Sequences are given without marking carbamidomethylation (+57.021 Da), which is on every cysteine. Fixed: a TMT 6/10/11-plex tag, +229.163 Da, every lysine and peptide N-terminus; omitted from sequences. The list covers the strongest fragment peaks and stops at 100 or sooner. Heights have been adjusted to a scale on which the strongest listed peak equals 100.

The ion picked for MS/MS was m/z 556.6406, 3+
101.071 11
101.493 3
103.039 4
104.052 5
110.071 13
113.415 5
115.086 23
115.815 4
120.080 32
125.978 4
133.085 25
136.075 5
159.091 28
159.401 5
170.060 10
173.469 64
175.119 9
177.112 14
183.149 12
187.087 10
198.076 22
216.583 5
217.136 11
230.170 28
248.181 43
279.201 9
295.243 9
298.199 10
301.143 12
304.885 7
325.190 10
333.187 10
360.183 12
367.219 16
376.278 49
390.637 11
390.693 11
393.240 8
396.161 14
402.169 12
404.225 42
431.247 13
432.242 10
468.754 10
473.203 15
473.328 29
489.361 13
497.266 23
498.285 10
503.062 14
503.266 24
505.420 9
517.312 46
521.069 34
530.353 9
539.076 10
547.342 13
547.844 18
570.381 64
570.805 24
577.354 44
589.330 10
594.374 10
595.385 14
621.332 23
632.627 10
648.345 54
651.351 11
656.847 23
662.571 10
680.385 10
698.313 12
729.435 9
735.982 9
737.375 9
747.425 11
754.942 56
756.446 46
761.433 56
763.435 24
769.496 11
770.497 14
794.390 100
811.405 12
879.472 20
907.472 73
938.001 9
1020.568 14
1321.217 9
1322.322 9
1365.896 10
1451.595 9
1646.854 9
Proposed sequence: ASDFSGLLMLASAR 0.99
Mods: only the fixed ones
Explained intensity: 29%
Bonds covered: 9 of 13
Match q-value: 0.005
Precursor neutral mass: 1666.900 Da
Ion assignments:
104.052: imm M
120.080: imm F
175.119: y1
230.170: cleaved tag
333.187: y3
404.225: y4
503.266: b3
517.312: y5
648.345: y6
737.375: b5
761.433: y7
794.390: b6
879.472: a7
907.472: b7
1020.568: b8

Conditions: Derived from Chlamydomonas reinhardtii. The sample: material: extracellular vesicles from culture medium. Proteins were digested with trypsin. Spectra were recorded on Orbitrap Fusion using HCD fragmentation.